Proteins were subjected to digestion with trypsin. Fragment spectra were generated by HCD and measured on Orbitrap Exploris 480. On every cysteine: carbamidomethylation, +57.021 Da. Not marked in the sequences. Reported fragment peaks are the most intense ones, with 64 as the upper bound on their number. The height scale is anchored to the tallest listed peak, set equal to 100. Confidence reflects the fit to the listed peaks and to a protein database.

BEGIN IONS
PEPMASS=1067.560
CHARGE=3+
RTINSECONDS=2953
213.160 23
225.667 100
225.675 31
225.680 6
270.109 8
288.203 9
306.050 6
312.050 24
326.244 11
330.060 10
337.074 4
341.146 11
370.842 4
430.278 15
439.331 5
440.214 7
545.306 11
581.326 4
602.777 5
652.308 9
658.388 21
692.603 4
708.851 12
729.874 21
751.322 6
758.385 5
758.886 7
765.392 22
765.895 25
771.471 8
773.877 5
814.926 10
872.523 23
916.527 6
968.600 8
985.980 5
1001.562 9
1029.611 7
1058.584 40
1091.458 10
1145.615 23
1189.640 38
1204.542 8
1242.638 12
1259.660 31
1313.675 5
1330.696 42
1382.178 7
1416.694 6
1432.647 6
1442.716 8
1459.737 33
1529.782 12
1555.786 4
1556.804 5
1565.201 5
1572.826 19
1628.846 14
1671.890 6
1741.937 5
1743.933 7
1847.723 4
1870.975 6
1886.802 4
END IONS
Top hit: IVILPHQDLCPDGAVLEANSGETILDAALR
Est. probability: 99%
Elemental formula: C139H230N38O46S
Theoretical neutral mass: 3199.6547 Da
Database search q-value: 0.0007
Stretches of unproven order: I1-V2, P5-D8, P11-G13, L29-R30
Matched peaks: b2 = 213.160 | PDG internal = 270.109 | y2 = 288.203 | b3 = 326.244 | PDGA internal = 341.146 | y4 = 430.278 | b4 = 439.331 | PDGAV internal = 440.214 | y5 = 545.306 | y6 = 658.388 | b13++ = 729.874 | PHQDLC internal = 751.322 | b14++ = 765.392 | b14++ iso1 = 765.895 | y7 = 771.471 | b15++ = 814.926 | y8 = 872.523 | b8 = 916.527 | y9 = 1001.562 | b9 = 1029.611 | y10 = 1058.584 | y11 = 1145.615 | b10 = 1189.640 | y12-NH3 = 1242.638 | y12 = 1259.660 | y13-NH3 = 1313.675 | y13 = 1330.696 | y14-NH3 = 1442.716 | y14 = 1459.737 | b14 = 1529.782 | y15-NH3 = 1555.786 | y15 = 1572.826 | b15 = 1628.846 | y16 = 1671.890 | b16 = 1741.937 | b17 = 1870.975